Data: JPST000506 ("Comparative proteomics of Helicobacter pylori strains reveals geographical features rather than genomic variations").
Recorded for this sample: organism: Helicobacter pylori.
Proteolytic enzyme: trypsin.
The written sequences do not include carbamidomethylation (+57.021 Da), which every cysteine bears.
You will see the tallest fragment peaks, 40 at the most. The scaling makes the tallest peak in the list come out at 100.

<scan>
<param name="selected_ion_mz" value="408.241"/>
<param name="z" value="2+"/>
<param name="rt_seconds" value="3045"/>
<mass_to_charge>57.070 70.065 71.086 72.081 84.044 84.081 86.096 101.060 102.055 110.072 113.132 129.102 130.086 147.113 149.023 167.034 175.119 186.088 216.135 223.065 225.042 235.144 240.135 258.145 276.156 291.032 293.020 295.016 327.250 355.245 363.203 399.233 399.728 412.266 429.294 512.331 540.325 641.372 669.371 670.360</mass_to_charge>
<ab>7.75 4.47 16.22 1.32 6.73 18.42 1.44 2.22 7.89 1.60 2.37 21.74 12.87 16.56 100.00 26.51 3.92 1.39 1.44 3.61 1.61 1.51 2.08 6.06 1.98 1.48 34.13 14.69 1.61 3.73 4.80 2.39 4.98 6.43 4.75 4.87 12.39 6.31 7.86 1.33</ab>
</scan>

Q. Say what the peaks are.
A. 72.08 = imm(V); 84.04 = imm(E-18); 84.08 = imm(K-17); 102.06 = imm(E); 129.10 = y1-18; 130.09 = y1-17; 147.11 = y1; 258.15 = y2-18; 276.16 = y2; 327.25 = a3; 355.25 = b3; 399.23 = precursor-18^2+; 399.73 = precursor-17^2+; 412.27 = b4; 512.33 = a5; 540.33 = b5; 641.37 = a6; 669.37 = b6

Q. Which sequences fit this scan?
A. RVVGQEK
Match confidence: 0.90
Also possible: none

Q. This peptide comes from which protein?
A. Chaperone protein ClpB (clpB, P71404, Helicobacter pylori), residues 569 to 575.

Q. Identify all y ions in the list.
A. y1 and y2.